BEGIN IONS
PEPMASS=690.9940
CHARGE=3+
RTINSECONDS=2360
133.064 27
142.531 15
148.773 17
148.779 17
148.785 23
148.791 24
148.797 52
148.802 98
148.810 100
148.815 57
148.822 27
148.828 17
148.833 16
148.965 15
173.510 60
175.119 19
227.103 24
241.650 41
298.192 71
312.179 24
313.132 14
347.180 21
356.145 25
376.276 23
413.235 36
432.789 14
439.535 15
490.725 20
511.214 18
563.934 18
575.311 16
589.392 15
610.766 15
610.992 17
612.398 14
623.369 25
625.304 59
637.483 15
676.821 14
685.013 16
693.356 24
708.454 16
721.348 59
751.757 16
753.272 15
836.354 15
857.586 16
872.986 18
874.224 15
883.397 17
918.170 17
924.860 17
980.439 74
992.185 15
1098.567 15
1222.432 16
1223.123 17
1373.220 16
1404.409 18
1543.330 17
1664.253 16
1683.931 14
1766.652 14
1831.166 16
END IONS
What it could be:
  (+229.16)-GGS(+79.97)PIIQEPEEPSEHR [high]
Theoretical neutral mass: 2069.9622 Da
Explained intensity: 25%
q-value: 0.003
Organism: Homo sapiens
Stretches of unproven order: G1-S3, P4-I5, I6-E8, P12-E14
Peak assignments: 175.119 [y1], 312.179 [y2], 356.145 [int. EPE], 413.235 [b3-H3PO4], 490.725 [y8(2+)], 511.214 [b3], 610.766 [y10-NH3(2+)], 623.369 [b5-H3PO4], 625.304 [y5], 693.356 [a5], 721.348 [b5], 883.397 [y7], 980.439 [y8]

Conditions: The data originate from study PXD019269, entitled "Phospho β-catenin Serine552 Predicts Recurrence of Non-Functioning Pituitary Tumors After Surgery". Organism of origin: Homo sapiens. Recorded for this sample: material: pituitary tumour tissue; clinical group: non-functioning pituitary tumour; extract: TiO2 phosphopeptide enrichment; tmt channels: non-invasive/non-recurrent (126), invasive (127, 129), recurrent (130); fraction: bRPLC fraction 11. Digestion protease: trypsin. Measured on LTQ Orbitrap (HCD).